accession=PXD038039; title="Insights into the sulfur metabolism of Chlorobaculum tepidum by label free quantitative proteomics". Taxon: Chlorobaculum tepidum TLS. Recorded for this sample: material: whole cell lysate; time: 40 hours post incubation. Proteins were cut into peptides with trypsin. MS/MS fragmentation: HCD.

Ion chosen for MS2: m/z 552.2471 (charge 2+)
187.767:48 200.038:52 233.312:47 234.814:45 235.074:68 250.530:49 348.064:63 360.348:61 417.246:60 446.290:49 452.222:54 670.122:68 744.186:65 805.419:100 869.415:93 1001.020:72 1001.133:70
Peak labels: 417.246 -> y5+, 869.415 -> y9+, 235.074 -> b2+, 805.419 -> y9-CH4SO+
Sequence: SM[+15.9949]GFM[+15.9949]TGAAAK (prob. 60%)
Precursor neutral mass: 1102.480 Da